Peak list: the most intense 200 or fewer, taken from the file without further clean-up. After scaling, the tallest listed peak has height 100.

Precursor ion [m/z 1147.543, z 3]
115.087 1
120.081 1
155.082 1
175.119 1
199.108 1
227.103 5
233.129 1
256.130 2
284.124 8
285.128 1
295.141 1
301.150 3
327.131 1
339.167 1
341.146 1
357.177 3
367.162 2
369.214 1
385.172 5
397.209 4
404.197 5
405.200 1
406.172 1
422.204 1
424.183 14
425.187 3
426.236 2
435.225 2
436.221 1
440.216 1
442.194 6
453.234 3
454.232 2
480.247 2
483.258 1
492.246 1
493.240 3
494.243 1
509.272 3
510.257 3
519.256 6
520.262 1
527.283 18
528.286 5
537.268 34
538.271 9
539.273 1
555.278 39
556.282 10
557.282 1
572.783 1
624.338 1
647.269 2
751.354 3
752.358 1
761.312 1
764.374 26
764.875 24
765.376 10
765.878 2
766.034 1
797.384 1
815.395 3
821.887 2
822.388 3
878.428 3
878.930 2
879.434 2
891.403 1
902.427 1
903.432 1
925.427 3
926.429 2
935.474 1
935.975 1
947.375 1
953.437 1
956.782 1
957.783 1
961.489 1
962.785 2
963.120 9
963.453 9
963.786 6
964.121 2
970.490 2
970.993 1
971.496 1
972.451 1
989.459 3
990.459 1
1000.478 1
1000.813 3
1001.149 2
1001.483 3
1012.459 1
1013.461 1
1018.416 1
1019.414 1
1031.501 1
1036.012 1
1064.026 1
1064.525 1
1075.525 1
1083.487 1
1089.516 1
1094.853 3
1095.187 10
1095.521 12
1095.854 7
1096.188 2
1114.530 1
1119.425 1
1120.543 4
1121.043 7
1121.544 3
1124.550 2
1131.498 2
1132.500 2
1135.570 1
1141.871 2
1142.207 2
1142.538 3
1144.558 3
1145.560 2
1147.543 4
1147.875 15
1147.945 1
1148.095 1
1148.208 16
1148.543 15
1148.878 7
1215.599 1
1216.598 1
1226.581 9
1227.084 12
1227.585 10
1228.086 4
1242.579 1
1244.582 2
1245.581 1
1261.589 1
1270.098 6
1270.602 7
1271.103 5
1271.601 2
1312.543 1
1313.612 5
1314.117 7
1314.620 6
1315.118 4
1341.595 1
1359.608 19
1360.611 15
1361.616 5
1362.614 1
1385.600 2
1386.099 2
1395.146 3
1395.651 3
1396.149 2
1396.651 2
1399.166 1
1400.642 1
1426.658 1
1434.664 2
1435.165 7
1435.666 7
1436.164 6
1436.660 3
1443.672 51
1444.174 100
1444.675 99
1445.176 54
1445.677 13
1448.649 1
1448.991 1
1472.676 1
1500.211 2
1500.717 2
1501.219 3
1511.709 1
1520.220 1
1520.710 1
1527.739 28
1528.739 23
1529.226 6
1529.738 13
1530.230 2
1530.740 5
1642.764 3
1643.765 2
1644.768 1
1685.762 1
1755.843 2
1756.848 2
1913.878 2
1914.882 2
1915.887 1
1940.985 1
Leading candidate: TGPEGLPYSSPDNGEAILDPSQAPRPFNEPC[+57.0215]K
Match confidence: 0.99
Lower-ranked matches: n/a
Chemical formula: C149H226N40O52S
Monoisotopic mass: 3439.5990 Da
Observed mass: 3439.607 Da
Order taken from the database: T1-G2, P11-D12, N13-E15, A16-I17, P20-Q22, P24-R25, P26-E29, P30-K32
Labelled peaks:
120.081	immonium F
155.082	int. GP
199.108	int. PE-CO
227.103	int. PE
256.130	b3
284.124	int. GPE
285.128	int. GPE isotope
327.131	int. PDN
341.146	int. NEP
357.177	a4
367.162	b4-H2O
385.172	b4
397.209	int. PEGL
404.197	y3
405.200	y3 isotope
424.183	b5-H2O
425.187	b5-H2O isotope
442.194	b5
527.283	a6
528.286	a6 isotope
537.268	b6-H2O
538.271	b6-H2O isotope
539.273	b6-H2O 2nd isotope
555.278	b6
556.282	b6 isotope
557.282	b6 2nd isotope
572.783	y9++
647.269	int. PYSSPD
764.374	y13++
764.875	y13++ isotope
765.376	y13++ 2nd isotope
765.878	y13++ 3rd isotope
797.384	b8-H2O
815.395	b8
821.887	y14++
822.388	y14++ isotope
878.428	y15++
878.930	y15++ isotope
879.434	y15++ 2nd isotope
891.403	y7
902.427	b9
961.489	y17-H2O++
970.490	y17++
970.993	y17++ isotope
971.496	y17++ 2nd isotope
989.459	b10
990.459	b10 isotope
1094.853	y30+++
1095.187	y30+++ isotope
1095.521	y30+++ 2nd isotope
1095.854	y30+++ 3rd isotope
1120.543	y20++
1121.043	y20++ isotope
1121.544	y20++ 2nd isotope
1141.871	precursor-NH3+++
1142.207	precursor-NH3+++ isotope
1142.538	precursor-NH3+++ 2nd isotope
1144.558	y9
1145.560	y9 isotope
1147.543	precursor+++
1215.599	y10
1216.598	y10 isotope
1226.581	y22++
1227.084	y22++ isotope
1227.585	y22++ 2nd isotope
1228.086	y22++ 3rd isotope
1261.589	y23-NH3++
1270.098	y23++
1270.602	y23++ isotope
1271.103	y23++ 2nd isotope
1271.601	y23++ 3rd isotope
1313.612	y24++
1314.117	y24++ isotope
1314.620	y24++ 2nd isotope
1315.118	y24++ 3rd isotope
1395.146	y25++
1395.651	y25++ isotope
1396.149	y25++ 2nd isotope
1396.651	y25++ 3rd isotope
1434.664	y26-H2O++
1435.165	y26-NH3++
1435.666	y26-NH3++ isotope
1436.164	y26-NH3++ 2nd isotope
1436.660	y26-NH3++ 3rd isotope
1443.672	y26++
1444.174	y26++ isotope
1444.675	y26++ 2nd isotope
1445.176	y26++ 3rd isotope
1500.211	y27++
1500.717	y27++ isotope
1501.219	y27++ 2nd isotope
1520.220	y28-NH3++
1520.710	y28-NH3++ isotope
1527.739	y13
1528.739	y13 isotope
1529.738	y13 2nd isotope
1530.740	y13 3rd isotope
1642.764	y14
1643.765	y14 isotope
1644.768	y14 2nd isotope
1685.762	b17
1755.843	y15
1756.848	y15 isotope
1913.878	b19
1914.882	b19 isotope
1915.887	b19 2nd isotope

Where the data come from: The sample was prepared from Homo sapiens. Experimental condition: strain: U2OS; material: cells; method: Q Exactive HF; fraction: F3. Digestion protease: trypsin. Fragmented by HCD.